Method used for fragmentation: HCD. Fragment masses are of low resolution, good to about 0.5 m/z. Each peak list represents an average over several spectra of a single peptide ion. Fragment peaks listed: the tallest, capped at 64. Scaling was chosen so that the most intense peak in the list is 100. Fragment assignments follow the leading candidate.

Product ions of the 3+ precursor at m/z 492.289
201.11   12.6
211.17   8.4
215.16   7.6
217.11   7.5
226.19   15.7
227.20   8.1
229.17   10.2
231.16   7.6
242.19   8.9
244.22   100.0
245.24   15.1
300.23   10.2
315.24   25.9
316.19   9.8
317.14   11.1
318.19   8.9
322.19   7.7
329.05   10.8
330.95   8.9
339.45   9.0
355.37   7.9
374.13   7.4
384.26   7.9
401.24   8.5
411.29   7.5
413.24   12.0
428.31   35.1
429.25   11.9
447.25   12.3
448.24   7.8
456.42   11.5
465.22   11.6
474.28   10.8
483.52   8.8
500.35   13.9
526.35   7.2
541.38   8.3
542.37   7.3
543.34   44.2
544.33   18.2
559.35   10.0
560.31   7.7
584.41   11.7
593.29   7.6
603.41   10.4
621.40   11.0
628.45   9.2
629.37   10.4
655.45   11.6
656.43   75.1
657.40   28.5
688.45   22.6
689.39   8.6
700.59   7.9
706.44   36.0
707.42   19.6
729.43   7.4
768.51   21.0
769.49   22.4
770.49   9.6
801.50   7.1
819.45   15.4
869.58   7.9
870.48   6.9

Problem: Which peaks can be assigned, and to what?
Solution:
  226.19 y2-18
  242.19 b2
  244.22 y2
  315.24 y3
  401.24 b7-18^2
  411.29 y4-17
  428.31 y4
  429.25 y4 13C
  526.35 y5-17
  543.34 y5
  544.33 y5 13C
  559.35 b5
  656.43 y6
  657.40 y6 13C
  706.44 b6
  707.42 b6 13C
  769.49 y7
  770.49 y7 13C
  801.50 b7-18
  819.45 b7

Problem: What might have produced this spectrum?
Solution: LKSETFILDLAPK
Probability correct: 99%

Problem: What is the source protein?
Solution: Uncharacterized ABC transporter ATP-binding protein YadG (yadG, P36879), residues 227 to 239.

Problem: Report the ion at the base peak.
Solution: The ion y2 accounts for m/z 244.22: the last 2 residues (PK), charge 1+.

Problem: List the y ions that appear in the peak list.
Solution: y2, y3, y4, y5, y6 and y7.